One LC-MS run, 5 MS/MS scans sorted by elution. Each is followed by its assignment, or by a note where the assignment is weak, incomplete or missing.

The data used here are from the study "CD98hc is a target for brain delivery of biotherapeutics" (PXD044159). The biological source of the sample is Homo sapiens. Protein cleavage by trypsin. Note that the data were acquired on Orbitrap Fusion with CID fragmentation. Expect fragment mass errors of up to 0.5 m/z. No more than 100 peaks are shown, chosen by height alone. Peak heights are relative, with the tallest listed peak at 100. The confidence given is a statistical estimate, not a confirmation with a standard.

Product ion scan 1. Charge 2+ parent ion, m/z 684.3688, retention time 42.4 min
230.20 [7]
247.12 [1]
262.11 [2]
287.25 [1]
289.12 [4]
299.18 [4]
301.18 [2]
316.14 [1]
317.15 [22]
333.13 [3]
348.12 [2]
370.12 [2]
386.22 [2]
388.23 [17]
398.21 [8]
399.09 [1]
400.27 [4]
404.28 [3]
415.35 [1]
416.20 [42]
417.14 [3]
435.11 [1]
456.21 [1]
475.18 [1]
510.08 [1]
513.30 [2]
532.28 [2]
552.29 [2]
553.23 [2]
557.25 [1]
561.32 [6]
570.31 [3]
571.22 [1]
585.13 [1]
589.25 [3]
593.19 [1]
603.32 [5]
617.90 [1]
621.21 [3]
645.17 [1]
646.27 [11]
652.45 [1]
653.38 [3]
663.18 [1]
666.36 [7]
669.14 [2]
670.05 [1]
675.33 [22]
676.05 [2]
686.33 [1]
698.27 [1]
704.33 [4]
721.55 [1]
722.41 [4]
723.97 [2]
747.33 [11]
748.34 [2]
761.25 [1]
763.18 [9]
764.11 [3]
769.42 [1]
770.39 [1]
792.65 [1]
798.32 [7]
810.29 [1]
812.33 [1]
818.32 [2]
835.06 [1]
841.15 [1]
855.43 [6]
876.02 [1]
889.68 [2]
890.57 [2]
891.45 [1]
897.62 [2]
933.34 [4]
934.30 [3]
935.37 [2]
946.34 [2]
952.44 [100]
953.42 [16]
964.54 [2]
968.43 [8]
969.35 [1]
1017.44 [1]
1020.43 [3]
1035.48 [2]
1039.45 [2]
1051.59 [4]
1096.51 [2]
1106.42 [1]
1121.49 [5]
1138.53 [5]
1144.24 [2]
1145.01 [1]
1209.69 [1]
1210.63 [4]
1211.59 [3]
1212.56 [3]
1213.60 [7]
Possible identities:
- [+229.1629]-SVPGPMGPSGPR, probability 0.99
Share of listed intensity explained: 49%; Bonds covered: 3 of 11; Termini: one end was not made by the enzyme
Assigned peaks:
  952.44 y10+
  1051.59 y11+
  317.15 b1+
  1039.45 b9+
  553.23 y6-NH3+
  289.12 a1+
  388.23 a2+
  416.20 y4+ or b2+
  675.33 precursor-H2O++
  953.42 y10+ isotope

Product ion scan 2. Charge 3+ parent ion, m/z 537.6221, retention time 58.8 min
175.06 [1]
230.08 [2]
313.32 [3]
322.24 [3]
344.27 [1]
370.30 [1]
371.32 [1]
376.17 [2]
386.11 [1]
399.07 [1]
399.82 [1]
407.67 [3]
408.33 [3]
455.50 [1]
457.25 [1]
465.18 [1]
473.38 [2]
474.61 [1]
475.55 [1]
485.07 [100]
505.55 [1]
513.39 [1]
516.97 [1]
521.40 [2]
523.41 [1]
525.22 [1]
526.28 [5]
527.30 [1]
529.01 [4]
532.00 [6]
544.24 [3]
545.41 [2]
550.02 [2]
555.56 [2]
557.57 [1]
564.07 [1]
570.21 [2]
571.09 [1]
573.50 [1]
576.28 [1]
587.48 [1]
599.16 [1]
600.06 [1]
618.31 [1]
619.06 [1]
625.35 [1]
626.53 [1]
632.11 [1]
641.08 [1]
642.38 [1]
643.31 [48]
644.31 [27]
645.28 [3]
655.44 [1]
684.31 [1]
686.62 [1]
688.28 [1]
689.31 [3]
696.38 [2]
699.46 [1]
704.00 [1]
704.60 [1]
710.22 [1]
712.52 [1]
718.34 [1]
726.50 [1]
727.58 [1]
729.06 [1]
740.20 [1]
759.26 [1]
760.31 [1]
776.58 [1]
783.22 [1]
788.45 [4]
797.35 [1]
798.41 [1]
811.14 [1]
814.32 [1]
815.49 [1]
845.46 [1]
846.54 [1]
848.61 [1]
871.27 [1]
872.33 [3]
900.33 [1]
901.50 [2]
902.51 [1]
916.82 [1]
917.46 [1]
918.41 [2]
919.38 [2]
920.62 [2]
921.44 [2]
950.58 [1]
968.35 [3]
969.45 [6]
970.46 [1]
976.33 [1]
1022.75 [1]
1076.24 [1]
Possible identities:
- [+229.1629]-GGISVPGPM[+15.9949]GPSGPR, probability 0.45
- [+229.1629]-GGISVP[+15.9949]GPMGPSGPR, probability 0.30
- [+229.1629]-GGISVPGP[+15.9949]MGPSGPR, probability 0.05
Too few site-determining ions to place the modification firmly.
Assigned peaks for the leading candidate:
  570.21 y6+
  407.67 y8++
  968.35 y10+
  485.07 y10++
  544.24 b4+
  643.31 b5+
  526.28 b4-H2O+
  527.30 b4-H2O+ isotope
  571.09 y6+ isotope
  644.31 b5+ isotope

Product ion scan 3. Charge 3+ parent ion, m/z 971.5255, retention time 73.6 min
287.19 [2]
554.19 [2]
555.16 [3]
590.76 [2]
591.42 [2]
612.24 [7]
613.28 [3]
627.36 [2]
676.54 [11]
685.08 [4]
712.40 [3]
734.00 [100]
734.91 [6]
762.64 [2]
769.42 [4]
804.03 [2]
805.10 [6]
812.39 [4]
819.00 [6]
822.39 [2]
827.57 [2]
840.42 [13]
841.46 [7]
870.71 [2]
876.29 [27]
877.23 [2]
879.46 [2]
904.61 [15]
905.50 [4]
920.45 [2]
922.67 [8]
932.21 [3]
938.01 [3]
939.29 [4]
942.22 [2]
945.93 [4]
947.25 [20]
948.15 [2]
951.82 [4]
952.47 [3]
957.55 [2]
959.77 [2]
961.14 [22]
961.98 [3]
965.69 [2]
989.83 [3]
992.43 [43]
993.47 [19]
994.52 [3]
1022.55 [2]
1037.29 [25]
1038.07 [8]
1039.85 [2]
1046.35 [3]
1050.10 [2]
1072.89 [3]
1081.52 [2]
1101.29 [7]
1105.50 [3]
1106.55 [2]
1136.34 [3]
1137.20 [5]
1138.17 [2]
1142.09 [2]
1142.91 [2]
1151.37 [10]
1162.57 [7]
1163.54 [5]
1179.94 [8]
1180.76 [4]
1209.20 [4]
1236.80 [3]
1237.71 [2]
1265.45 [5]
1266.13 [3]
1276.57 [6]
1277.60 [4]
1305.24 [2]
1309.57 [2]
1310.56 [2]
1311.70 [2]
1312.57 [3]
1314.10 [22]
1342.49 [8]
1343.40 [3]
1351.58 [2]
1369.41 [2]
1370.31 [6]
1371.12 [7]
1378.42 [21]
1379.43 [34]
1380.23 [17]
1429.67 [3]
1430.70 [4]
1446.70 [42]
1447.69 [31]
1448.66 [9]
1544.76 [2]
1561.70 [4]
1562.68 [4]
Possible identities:
- [+229.1629]-GPP[+15.9949]GSAGAPGK[+229.1629]DGLNGLP[+15.9949]GPIGP[+15.9949]P[+15.9949]GPR, probability 0.35
- [+229.1629]-GPP[+15.9949]GSAGAPGK[+229.1629]DGLNGLP[+15.9949]GPIGPP[+15.9949]GP[+15.9949]R, probability 0.35
Too few site-determining ions to place the modification firmly.
Assigned peaks for the leading candidate:
  555.16 y5+
  612.24 y6+
  879.46 y9+
  992.43 y10+
  1105.50 y11+
  1162.57 y12+
  1276.57 y13+
  1446.70 y15+
  1561.70 y16+
  1101.29 y21++
  1314.10 y26++
  287.19 b1+
  712.40 b6+
  769.42 b7+
  840.42 b8+
  676.54 b11++
  734.00 b12++
  819.00 b14++
  904.61 b16++
  961.14 b17++
  1151.37 b21++
  1429.67 y15-NH3+
  812.39 a8+
  876.29 y26+++ or b15++
  1037.29 y19++ or b19-H2O++
  1179.94 b22++ or y23++
  841.46 b8+ isotope
  993.47 y10+ isotope
  1106.55 y11+ isotope
  1163.54 y12+ isotope
  1277.60 y13+ isotope
  1447.69 y15+ isotope
  1562.68 y16+ isotope

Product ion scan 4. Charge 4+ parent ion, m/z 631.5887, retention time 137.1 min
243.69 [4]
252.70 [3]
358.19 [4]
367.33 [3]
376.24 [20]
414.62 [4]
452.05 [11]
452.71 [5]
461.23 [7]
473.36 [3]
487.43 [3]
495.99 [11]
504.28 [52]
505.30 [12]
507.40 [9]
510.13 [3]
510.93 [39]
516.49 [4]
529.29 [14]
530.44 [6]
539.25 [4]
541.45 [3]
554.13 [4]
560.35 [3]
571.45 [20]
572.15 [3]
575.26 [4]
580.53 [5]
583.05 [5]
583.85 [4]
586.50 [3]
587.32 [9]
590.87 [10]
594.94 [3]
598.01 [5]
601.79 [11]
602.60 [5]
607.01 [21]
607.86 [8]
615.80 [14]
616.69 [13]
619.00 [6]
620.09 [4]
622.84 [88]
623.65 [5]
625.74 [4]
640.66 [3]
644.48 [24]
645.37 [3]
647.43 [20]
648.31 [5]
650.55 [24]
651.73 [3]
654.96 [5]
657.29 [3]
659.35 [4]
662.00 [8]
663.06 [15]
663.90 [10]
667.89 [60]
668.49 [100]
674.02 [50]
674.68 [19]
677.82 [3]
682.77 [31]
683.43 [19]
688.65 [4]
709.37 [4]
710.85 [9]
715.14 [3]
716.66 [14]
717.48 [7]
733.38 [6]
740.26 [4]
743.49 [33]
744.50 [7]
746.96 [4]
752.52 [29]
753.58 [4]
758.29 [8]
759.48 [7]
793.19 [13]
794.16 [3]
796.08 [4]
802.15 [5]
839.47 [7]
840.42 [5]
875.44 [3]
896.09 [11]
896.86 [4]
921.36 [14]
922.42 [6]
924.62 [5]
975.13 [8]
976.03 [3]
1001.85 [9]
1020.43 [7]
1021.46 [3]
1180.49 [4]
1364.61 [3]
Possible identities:
- [+229.1629]-PSDAGTYVC[+57.0215]LAQNALGTAQK[+229.1629], probability 0.99
Share of listed intensity explained: 38%; Bonds covered: 12 of 19
Assigned peaks:
  376.24 y1+
  504.28 y2+
  575.26 y3+
  733.38 y5+
  615.80 y10++
  752.52 y12++
  802.15 y13++
  529.29 b3+
  657.29 b5+
  758.29 b6+
  921.36 b7+
  1020.43 b8+
  510.93 b8++
  1180.49 b9+
  590.87 b9++
  647.43 b10++
  1364.61 b11+
  682.77 b11++
  896.09 b15++
  607.01 y10-H2O++
  743.49 y12-H2O++
  793.19 y13-H2O++
  674.02 b11-H2O++
  505.30 y2+ isotope
  530.44 b3+ isotope
  922.42 b7+ isotope
  1021.46 b8+ isotope

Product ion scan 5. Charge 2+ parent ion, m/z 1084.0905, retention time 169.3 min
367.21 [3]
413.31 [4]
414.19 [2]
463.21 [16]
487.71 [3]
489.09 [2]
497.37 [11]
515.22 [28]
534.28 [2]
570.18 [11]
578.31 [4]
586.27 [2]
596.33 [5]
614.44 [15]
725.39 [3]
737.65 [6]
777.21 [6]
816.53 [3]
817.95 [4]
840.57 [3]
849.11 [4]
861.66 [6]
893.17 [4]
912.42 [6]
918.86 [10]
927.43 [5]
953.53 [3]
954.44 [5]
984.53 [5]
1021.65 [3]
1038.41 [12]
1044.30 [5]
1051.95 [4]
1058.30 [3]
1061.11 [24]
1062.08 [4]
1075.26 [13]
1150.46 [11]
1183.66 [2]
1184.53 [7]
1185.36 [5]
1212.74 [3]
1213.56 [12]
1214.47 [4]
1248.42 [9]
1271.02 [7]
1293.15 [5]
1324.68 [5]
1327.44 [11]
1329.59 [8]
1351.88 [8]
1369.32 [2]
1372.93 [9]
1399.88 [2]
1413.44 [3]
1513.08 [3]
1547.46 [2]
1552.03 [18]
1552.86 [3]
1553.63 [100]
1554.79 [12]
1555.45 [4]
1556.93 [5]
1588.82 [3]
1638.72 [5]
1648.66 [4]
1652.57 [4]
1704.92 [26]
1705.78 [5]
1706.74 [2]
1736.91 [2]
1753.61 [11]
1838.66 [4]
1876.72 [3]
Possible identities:
- [+229.1629]-ALTVPELTQ[+0.9840]QMFDSK[+229.1629], probability 0.85
Share of listed intensity explained: 48%; Bonds covered: 9 of 14
Assigned peaks:
  463.21 y2+
  578.31 y3+
  725.39 y4+
  984.53 y6+
  1327.44 y9+
  1553.63 y11+
  1753.61 y13+
  515.22 b3+
  614.44 b4+
  840.57 b6+
  953.53 b7+
  1183.66 b9+
  1704.92 b13+
  497.37 b3-H2O+
  596.33 b4-H2O+
  586.27 a4+
  1075.26 precursor-H2O++
  1554.79 y11+ isotope
  1705.78 b13+ isotope